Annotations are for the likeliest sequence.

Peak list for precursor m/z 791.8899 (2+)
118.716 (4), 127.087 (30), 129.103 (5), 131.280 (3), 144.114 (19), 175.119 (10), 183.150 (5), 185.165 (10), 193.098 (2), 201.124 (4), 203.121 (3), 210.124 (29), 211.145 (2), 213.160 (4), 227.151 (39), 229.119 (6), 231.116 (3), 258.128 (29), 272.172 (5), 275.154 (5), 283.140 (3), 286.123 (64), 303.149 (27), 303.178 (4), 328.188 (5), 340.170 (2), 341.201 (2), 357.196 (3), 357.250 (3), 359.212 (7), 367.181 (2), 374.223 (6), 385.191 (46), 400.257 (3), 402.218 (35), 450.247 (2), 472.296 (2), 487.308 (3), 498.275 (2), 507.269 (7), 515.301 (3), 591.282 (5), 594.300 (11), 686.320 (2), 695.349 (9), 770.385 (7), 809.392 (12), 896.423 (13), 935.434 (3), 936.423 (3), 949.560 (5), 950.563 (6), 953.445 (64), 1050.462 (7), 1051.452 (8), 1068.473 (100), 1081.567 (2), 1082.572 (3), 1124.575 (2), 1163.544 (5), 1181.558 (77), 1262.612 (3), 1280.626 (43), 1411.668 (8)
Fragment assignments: a1 144.114, y1 175.119, internal VI-28 185.165, internal ID-28 201.124, internal MV-28 203.121, internal VI 213.160, internal ID 229.119, internal MV 231.116, a2 275.154, b2-17 286.123, b2 303.149, y2 303.178, internal VID 328.188, a3 374.223, b3-17 385.191, b3 402.218, y3 450.247, a4 487.308, b4-17 498.275, y4 507.269, b4 515.301, y11^2+ 591.282, y5 594.300, y6 695.349, y7 809.392, y8 896.423, y9-18 935.434, y9-17 936.423, y9 953.445, y10-18 1050.462, y10-17 1051.452, y10 1068.473, y11-18 1163.544, y11 1181.558, y12-18 1262.612, y12 1280.626, y13 1411.668
Best hit: K(carb)MVIDGSNTSGFQR, fairly confident
Elemental formula: C65H107N21O23S; Calculated monoisotopic mass: 1581.7569 Da; Precursor mass error: +5.2 ppm; Explained intensity: 75%; Protein: Glutamyl-tRNA(Gln) amidotransferase subunit E (gatE, Q6LXT2); Position in protein: 121-134; Protein's organism: Methanococcus maripaludis; Order not fixed by the main ion series: none

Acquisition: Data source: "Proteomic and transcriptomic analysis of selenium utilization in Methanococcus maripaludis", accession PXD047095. Species of origin: Methanococcus maripaludis. Recorded for this sample: strain: JJ (DSM 2067); genome: CP026606; material: cells; medium: McSe medium. The proteins had been digested by trypsin. Recorded with HCD fragmentation (instrument: Q Exactive).